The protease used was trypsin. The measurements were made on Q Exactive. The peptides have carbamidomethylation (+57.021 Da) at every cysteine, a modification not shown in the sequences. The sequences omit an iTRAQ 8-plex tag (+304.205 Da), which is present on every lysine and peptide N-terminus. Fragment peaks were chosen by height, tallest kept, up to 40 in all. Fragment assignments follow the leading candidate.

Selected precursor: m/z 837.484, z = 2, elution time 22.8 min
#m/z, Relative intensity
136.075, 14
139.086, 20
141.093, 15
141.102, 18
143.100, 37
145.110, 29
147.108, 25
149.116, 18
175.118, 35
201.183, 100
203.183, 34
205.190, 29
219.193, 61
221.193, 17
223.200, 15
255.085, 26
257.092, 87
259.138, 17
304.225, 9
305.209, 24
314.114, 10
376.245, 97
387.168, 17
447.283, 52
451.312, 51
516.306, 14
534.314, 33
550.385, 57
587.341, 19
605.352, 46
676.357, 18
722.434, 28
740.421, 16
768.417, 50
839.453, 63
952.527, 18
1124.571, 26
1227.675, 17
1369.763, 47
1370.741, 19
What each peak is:
- 376.245: b1
- 839.453: b6
- 550.385: y2
- 447.283: b2
- 451.312: y1
- 768.417: b5
- 605.352: b4
- 534.314: b3
- 722.434: y4
- 1124.571: b9
- 305.209: whole tag
- 587.341: b4-H2O
- 952.527: b7
- 1227.675: y9
- 740.421: a5
- 516.306: b3-H2O
- 136.075: Y immonium
Best candidate: AASAYAIGDVK
Certainty: 0.99
Mods: only the fixed ones | Share of listed intensity explained: 47% | Bonds covered: 9 of 10 | Protein match: cAMP-dependent protein kinase type II-alpha regulatory subunit (A0A5B8IE44) | Position in protein: 346-356 | Measured neutral mass: 1672.953 Da | Order not fixed by the main ion series: G8-D9